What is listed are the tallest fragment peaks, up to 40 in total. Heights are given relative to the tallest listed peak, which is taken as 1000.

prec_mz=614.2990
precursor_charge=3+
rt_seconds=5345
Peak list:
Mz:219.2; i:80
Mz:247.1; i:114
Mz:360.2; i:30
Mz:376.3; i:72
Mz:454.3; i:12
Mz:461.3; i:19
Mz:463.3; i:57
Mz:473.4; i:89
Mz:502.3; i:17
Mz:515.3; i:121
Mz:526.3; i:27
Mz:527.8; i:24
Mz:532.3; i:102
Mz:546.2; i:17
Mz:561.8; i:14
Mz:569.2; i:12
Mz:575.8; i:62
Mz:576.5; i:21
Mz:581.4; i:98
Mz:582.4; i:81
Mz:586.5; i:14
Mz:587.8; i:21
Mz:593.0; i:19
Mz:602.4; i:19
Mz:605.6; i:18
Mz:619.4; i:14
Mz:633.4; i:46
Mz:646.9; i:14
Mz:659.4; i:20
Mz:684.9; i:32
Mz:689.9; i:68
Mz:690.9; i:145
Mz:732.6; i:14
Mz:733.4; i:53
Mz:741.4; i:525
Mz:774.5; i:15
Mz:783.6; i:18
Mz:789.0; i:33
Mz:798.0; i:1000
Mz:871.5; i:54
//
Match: VFITDDFHDM(+15.99)MPK(+229.16)
How sure: medium
Next best: VFITDDFHDMM(+15.99)PK(+229.16) [very low]
Protein: Endoplasmin (HSP90B1, P14625) | Organism: Homo sapiens | Measured neutral mass: 1839.875 Da
What each peak is for the first candidate: 376.3: y1, 473.4: y2, 575.8: y7(2+), 633.4: y8(2+), 690.9: y9(2+), 741.4: y10(2+), 798.0: y11(2+), 532.3: y11(3+), 871.5: y12(2+), 581.4: y12(3+), 247.1: b2, 360.2: b3, 461.3: b4, 684.9: b11(2+), 789.0: y11-H2O(2+), 219.2: a2

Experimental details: Sample: Homo sapiens. Sample details: run type: fraction series; strain: Jurkat; material: cells; health: T-cell acute lymphoblastic leukemia cell line; time: 4 hours; tmt channels: vehicle (DMSO) x3, ALV1 1 µM, ALV2 1 µM; fraction: 8. Protease: trypsin. Acquisition details: instrument Orbitrap Fusion Lumos, fragmentation CID. Fragments were measured at unit resolution, so match them within 0.5 m/z.